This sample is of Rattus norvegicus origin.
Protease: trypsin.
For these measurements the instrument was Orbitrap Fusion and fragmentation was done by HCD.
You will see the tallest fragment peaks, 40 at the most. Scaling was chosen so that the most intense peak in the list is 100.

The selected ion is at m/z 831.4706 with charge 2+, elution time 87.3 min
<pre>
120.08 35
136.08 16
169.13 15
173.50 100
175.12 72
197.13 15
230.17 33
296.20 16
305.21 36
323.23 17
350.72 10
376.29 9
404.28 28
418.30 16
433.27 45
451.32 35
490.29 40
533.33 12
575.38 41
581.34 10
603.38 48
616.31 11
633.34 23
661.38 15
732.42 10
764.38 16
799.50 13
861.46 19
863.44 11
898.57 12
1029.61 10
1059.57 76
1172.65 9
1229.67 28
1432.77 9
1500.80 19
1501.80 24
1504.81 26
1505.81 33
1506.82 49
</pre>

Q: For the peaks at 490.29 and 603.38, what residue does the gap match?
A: The difference is 113.09, which corresponds to leucine or isoleucine (L/I), residue mass 113.08.

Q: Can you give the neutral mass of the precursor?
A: 1660.927 Da [(m/z − 1.00728) × 2].

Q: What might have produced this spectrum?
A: [+304.2071]-QGLPVVMPVFDR (99%)

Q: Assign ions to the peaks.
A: 1059.57 y9, 175.12 y1, 603.38 b3, 433.27 b1, 575.38 a3, 490.29 b2, 305.21 cleaved tag, 120.08 imm F, 1229.67 y11, 633.34 y5, 764.38 y6, 296.20 internal-PVV, 169.13 internal-PV-CO, 197.13 internal-PV, 799.50 b5, 898.57 b6, 863.44 y7, 616.31 y5-NH3, 1029.61 b7, 1172.65 y10

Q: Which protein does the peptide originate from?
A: Phosphodiesterase (Pde8b, A0A8I5ZTX5), residues 813 to 824.